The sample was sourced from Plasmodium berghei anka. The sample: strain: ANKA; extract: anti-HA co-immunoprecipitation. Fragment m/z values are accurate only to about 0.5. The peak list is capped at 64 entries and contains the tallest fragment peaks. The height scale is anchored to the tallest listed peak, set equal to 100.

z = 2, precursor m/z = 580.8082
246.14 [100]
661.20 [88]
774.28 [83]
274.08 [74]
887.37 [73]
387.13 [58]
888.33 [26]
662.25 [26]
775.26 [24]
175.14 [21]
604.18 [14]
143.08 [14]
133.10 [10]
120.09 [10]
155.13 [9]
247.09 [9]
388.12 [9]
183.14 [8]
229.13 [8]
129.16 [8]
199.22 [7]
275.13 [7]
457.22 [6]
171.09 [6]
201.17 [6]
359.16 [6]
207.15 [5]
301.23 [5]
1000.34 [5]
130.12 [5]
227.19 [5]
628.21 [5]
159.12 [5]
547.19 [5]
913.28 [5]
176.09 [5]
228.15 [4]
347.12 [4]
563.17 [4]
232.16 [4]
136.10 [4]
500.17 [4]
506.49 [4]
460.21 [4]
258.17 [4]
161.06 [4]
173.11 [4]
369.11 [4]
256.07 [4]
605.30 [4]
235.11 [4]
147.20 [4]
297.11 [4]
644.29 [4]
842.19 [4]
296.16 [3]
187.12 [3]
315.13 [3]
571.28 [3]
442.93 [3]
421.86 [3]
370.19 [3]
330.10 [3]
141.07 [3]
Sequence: C(+57.02)LLLGGSIGDR
Est. probability: 0.99
Other contenders: none in contention
PTMs: carbamidomethylation on C1; Matched intensity: 74%; Precursor neutral mass: 1159.602 Da
Interpreted peaks: 175.14 = y1; 347.12 = y3; 460.21 = y4; 547.19 = y5; 604.18 = y6; 661.20 = y7; 774.28 = y8; 887.37 = y9; 387.13 = b3; 500.17 = b4; 330.10 = y3-NH3; 644.29 = y7-NH3; 256.07 = b2-H2O; 369.11 = b3-H2O; 246.14 = a2; 359.16 = a3; 274.08 = b2 or y5++; 388.12 = b3 isotope; 605.30 = y6 isotope; 662.25 = y7 isotope; 775.26 = y8 isotope; 888.33 = y9 isotope